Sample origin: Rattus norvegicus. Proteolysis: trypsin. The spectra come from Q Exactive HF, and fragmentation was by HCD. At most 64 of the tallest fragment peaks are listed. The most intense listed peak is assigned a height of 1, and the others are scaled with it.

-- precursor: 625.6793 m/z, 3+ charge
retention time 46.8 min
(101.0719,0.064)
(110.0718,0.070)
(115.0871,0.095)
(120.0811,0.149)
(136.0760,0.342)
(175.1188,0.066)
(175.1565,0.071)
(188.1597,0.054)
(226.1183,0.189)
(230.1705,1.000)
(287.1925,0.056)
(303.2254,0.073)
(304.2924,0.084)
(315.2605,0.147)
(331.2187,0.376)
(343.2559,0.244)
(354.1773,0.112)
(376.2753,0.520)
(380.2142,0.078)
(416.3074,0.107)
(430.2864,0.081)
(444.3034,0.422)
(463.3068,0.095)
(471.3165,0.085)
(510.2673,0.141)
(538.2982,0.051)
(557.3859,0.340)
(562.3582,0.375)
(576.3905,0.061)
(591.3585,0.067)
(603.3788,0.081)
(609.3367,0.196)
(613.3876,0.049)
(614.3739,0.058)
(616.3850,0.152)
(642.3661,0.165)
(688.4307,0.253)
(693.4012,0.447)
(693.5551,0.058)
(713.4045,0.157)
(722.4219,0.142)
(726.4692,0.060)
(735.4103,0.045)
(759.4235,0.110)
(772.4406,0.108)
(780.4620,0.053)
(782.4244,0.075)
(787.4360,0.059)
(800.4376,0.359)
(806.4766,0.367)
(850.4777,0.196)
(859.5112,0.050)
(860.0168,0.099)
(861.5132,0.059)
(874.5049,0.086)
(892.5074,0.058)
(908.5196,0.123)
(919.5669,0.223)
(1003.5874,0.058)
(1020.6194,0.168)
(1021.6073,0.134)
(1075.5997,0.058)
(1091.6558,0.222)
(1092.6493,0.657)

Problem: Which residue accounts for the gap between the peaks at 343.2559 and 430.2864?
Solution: Delta = 87.0305; match: serine (S) (residue mass 87.0320).

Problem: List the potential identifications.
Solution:
1. [TMT6plex]-LSPDASPQQLVSTFR (confident, 99%)

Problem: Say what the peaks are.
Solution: immonium Q (101.07); immonium F (120.08); y1 (175.12); cleaved tag (230.17); a1 (315.26); b1 (343.26); int. PQQ (354.18); b2 (430.29); y4 (510.27); y9²⁺ (538.30); y5 (609.34); a4 (614.37); b4 (642.37); b5 (713.40); y6 (722.42); a6 (772.44); b6-H2O (782.42); b6 (800.44); y7 (850.48); y9 (1075.60)

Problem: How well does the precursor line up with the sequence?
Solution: Expected m/z 625.6773; deviation +3.2 ppm.

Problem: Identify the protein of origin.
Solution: ATP-binding cassette sub-family A member 2 (Abca2, Q9ESR9), residues 1519 to 1533.

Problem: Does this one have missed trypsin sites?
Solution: No, none.

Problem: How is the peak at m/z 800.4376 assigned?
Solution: The peak at m/z 800.4376 is b6: the first 6 residues (LSPDAS), charge 1+.